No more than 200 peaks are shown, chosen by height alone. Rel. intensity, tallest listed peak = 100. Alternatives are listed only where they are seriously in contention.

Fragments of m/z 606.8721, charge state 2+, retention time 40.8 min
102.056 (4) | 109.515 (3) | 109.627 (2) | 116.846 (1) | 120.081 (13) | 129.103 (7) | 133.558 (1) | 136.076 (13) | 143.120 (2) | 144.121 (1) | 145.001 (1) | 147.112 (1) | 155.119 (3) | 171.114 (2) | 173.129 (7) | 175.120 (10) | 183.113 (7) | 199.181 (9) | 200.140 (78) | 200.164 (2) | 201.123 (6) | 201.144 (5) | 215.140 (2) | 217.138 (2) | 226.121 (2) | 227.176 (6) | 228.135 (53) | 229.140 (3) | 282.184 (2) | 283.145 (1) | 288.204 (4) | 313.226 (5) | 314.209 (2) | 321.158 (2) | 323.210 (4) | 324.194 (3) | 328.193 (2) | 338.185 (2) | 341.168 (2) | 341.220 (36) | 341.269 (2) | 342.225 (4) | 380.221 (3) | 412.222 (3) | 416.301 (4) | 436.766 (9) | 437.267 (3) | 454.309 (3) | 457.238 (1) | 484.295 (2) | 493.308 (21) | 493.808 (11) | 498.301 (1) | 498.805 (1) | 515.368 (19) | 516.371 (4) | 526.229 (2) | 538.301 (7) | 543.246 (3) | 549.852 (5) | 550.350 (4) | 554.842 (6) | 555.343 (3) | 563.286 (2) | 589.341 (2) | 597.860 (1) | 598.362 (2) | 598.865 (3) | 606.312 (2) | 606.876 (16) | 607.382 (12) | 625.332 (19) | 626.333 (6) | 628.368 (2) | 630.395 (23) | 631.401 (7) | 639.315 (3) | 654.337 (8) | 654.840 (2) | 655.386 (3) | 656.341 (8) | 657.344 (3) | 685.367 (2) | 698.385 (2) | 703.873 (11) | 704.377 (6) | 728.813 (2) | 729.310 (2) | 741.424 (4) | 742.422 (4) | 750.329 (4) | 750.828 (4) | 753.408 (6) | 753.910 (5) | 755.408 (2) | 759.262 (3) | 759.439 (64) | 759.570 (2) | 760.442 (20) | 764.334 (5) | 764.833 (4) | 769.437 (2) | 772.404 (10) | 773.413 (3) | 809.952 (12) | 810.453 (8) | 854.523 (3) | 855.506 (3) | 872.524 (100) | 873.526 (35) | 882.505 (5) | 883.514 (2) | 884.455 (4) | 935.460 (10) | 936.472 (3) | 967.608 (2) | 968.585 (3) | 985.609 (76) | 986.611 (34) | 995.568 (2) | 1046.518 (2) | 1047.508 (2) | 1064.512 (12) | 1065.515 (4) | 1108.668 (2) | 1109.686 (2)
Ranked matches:
* NLLLEDVKIR (confidence 99%)
Error: +4.8 ppm
Cleavages seen: 9 of 9
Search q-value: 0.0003
Protein match: Small ribosomal subunit protein uS3 (rpsC, A0A1M6G884)
Location: 31-40
Measured neutral mass: 1211.730 Da
Order not shown by the fragments: none
Fragment assignments:
mz,ion
175.12,y(1)
288.20,y(2)
416.30,y(3)
515.37,y(4)
630.40,y(5)
759.44,y(6)
380.22,y(6)^2
872.52,y(7)
436.77,y(7)^2
985.61,y(8)
493.31,y(8)^2
549.85,y(9)^2
228.14,b(2)
341.22,b(3)
454.31,b(4)
741.42,y(6)-H2O
968.59,y(8)-NH3
323.21,b(3)-H2O
324.19,b(3)-NH3
200.14,a(2)
313.23,a(3)
598.36,p-NH3^2
606.88,p^2
199.18,int. LL-CO
227.18,int. LL
102.06,imm. E
201.14,a(2)+i
229.14,b(2)+i
342.23,b(3)+i
437.27,y(7)^2+i
493.81,y(8)^2+i
516.37,y(4)+i
550.35,y(9)^2+i
607.38,p^2+i
631.40,y(5)+i
760.44,y(6)+i
873.53,y(7)+i
986.61,y(8)+i

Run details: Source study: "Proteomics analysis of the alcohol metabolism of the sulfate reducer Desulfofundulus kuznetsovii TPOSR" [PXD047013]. The sample comes from Desulfofundulus sp. TPOSR. Conditions of this sample: strain: TPOSR (DSM 110707); genome: GCF_011393055.1; material: cells; treatment: lactate (20 mM) as electron donor; time: mid-exponential phase. Digested with trypsin. Instrument: Orbitrap Exploris 480 (fragmentation by HCD).